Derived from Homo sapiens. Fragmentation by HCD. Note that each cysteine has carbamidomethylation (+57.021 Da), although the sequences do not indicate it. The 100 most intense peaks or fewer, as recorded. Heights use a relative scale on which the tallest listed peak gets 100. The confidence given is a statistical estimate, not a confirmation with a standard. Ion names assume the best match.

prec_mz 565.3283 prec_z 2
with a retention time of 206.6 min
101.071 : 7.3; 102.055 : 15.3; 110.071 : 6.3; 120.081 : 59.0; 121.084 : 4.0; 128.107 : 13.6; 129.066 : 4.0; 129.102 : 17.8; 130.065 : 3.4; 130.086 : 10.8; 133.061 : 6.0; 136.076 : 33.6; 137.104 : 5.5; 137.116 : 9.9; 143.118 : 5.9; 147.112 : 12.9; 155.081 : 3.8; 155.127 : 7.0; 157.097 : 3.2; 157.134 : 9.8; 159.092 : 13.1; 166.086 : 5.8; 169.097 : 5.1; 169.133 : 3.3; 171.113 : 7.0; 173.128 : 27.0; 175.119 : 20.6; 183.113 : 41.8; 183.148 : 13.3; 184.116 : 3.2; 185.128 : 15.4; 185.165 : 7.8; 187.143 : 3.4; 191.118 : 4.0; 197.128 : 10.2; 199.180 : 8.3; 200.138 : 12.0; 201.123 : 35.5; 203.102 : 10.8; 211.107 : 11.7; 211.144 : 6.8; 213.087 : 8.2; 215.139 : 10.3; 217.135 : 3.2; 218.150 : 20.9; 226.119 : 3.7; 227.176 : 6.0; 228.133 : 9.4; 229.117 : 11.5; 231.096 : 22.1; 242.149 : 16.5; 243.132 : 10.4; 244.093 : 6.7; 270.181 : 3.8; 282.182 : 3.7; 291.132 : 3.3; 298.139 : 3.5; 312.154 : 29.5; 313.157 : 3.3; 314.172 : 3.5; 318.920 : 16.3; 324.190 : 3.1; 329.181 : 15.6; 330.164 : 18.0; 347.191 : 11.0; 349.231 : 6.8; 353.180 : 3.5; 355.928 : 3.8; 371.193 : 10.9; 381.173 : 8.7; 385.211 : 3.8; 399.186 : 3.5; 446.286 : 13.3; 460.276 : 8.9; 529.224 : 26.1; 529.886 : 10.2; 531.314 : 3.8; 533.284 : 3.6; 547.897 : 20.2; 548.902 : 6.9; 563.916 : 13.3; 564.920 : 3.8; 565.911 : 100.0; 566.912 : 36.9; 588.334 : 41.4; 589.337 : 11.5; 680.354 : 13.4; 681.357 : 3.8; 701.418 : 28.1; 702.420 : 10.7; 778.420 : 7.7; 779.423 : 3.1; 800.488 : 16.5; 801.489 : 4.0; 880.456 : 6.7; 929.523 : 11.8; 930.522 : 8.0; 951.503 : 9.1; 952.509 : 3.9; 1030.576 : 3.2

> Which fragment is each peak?
102.055,Imm-E
129.102,y1-H2O
130.086,y1-NH3
147.112,y1
173.128,a2
183.113,b2-H2O
184.116,b2-H2O M+1
200.138,y2-H2O
201.123,b2
218.150,y2
242.149,LGA internal
270.181,VLG internal
312.154,b3-H2O
313.157,b3-H2O M+1
314.172,ALE internal
329.181,y3-H2O
330.164,b3
347.191,y3
371.193,GALE internal
460.276,y4
531.314,y5
588.334,y6
589.337,y6 M+1
701.418,y7
702.420,y7 M+1
800.488,y8
801.489,y8 M+1
929.523,y9
930.522,y9 M+1
1030.576,y10

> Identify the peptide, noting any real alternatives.
1. VTEVLGALEAK (firm)

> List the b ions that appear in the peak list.
b2 and b3.